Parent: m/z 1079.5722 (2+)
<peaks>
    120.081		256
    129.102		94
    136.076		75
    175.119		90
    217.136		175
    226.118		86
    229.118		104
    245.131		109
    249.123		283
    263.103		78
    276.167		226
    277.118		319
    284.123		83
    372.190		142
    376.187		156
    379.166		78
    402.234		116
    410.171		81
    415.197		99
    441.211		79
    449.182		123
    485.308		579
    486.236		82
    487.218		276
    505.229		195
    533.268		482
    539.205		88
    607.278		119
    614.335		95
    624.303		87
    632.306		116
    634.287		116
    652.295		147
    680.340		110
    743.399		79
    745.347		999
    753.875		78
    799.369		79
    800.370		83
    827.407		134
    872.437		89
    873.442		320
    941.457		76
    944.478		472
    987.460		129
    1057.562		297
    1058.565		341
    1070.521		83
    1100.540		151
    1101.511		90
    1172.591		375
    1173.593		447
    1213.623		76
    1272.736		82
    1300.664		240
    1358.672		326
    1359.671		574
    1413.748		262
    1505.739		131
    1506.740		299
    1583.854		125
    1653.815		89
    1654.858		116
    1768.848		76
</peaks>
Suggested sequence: MITSAAGIISLLDEEEPQLK
How sure: 0.99
Molecular formula: C94H160N22O33S; Calculated monoisotopic mass: 2157.1239 Da; Mass error: +2.8 ppm; Intensity explained: 20%; Bond coverage: 11 of 19; Taxon: Mus musculus; Observed mass: 2157.130 Da; Order not fixed by the main ion series: M1-I2, T3-A6, P17-K20
Peak labels:
y1-18: 129.102
a2: 217.136
b2: 245.131
b4-18: 415.197
y4: 485.308
b5-18: 486.236
b7: 632.306
y6: 743.399
y7: 872.437
y8: 987.460
y9: 1100.540
y10: 1213.623
y11: 1300.664
y12: 1413.748
y14: 1583.854
Likely interfering peptide: EFLDFFWDIAKPDQETR, 2+, precursor 1079.02. Ions: y1 175.119, y2 276.167, b2 277.118, b4 505.229, y4 533.268, b5 652.295, y6 745.347, b6 799.369, y7 873.442, y8 944.478, y9 1057.562, y10 1172.591, y11 1358.672, y12 1505.739

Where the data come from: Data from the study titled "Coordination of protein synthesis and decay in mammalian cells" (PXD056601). The analysed material came from Mus musculus. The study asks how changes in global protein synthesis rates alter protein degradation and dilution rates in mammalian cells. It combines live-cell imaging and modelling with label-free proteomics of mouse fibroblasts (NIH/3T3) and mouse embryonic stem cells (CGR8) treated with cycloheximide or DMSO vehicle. The proteins were cleaved with trypsin. Setup: Orbitrap Exploris 480, HCD.